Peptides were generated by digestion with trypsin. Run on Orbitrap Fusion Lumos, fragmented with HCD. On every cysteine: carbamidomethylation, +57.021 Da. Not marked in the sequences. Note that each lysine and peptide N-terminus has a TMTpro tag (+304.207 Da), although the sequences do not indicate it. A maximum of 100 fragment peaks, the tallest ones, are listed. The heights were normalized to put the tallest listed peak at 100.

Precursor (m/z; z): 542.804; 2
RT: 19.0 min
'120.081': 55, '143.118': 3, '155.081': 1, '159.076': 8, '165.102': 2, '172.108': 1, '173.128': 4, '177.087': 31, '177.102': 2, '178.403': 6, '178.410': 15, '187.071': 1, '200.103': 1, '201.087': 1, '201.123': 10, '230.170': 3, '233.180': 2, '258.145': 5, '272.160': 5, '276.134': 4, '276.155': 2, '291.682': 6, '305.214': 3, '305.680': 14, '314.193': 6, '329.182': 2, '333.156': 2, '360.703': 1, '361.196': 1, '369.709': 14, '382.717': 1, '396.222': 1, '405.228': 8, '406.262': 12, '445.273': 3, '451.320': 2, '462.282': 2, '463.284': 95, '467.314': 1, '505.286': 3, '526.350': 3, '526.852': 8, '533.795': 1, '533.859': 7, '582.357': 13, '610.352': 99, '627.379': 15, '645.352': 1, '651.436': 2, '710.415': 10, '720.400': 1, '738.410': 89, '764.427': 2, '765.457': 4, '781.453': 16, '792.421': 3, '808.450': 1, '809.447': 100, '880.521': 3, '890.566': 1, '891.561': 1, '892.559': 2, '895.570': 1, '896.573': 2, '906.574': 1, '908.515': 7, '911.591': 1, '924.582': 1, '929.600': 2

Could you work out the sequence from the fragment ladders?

Neutral mass 1083.593 Da (precursor m/z 542.804, 2+).

We read the b series from the N-terminus, starting from a proton (1.007):
b1 406.262: +405.255 = T with the terminal +304.21
b2 463.284: +57.022 = G
b3 610.352: +147.068 = F
b4 738.410: +128.058 = Q
b5 809.447: +71.037 = A
b6 908.515: +99.068 = V
Last b -> MH+ - H2O (whole peptide): 158.08 = a gap that fits A + S, or G + T (order open)

Combined: TGFQAV<gap 158.08>. These steps give only the mass of each gap.

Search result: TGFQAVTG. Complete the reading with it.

TG accounts for the 158.08 gap (calc. 158.069).
Whole peptide: calculated 1083.589 Da, measured 1083.593.

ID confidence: 99%
Ions assigned: 120.081 -> imm(F); 159.076 -> y2-H2O; 172.108 -> int QA-CO; 173.128 -> int VT-CO; 177.087 -> y2; 200.103 -> int QA; 201.123 -> int VT; 258.145 -> y3-H2O; 272.160 -> int AVT; 276.134 -> int FQ; 276.155 -> y3; 305.214 -> cleaved tag; 329.182 -> y4-H2O; 333.156 -> int GFQ; 406.262 -> b1; 445.273 -> b2-H2O; 463.284 -> b2; 533.795 -> prec-H2O^2; 582.357 -> a3; 610.352 -> b3; 710.415 -> a4; 720.400 -> b4-H2O; 738.410 -> b4; 781.453 -> a5; 792.421 -> b5-NH3; 809.447 -> b5; 880.521 -> a6; 908.515 -> b6